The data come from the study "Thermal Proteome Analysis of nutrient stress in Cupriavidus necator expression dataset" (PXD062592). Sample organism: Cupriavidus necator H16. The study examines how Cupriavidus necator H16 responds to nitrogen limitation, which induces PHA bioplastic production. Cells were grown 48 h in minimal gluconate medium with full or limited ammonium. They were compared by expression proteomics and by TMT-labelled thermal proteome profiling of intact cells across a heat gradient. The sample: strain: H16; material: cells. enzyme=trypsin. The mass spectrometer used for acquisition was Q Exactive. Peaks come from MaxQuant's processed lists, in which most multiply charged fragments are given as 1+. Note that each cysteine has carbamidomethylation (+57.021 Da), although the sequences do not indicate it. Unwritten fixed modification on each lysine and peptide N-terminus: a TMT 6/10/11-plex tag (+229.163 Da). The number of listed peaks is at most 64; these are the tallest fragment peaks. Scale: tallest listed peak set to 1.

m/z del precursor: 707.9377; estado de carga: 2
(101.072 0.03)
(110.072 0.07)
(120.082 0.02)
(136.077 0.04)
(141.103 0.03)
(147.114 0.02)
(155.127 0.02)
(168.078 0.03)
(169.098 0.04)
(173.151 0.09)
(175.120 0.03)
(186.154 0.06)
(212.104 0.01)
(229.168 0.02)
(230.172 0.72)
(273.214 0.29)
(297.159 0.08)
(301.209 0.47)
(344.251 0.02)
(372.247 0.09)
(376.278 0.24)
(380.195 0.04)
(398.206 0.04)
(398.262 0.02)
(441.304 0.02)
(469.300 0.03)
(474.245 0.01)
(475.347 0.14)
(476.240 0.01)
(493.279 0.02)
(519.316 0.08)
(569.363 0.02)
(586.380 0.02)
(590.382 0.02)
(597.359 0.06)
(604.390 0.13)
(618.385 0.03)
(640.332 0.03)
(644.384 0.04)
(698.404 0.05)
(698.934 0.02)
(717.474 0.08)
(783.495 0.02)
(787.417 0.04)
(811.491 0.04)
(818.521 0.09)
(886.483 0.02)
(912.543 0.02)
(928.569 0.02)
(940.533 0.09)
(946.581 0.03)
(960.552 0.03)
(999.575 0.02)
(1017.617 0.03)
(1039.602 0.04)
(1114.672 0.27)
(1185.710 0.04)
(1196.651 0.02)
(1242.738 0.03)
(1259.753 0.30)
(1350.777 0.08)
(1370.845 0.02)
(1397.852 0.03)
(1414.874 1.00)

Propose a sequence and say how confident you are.
APAQTIEVK - 99%

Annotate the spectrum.
- imm. Q, 101.07
- cleaved tag, 230.17
- a1+, 273.21
- PAQ internal, 297.16
- b1+, 301.21
- y1+, 376.28
- PAQT internal, 398.21
- b2+, 398.26
- a3+, 441.30
- b3+, 469.30
- y2+, 475.35
- a4+, 569.36
- y3-H2O+, 586.38
- b4+, 597.36
- y3+, 604.39
- PAQTIE internal, 640.33
- b5+, 698.40
- parent-H2O++, 698.93
- y4+, 717.47
- a6+, 783.50
- b6+, 811.49
- y5+, 818.52
- a7+, 912.54
- y6-H2O+, 928.57
- b7+, 940.53
- y6+, 946.58
- y7+, 1017.62
- b8+, 1039.60
- y8+, 1114.67
- parent+, 1414.87

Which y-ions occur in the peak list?
y1, y2, y3, y4, y5, y6, y7 and y8.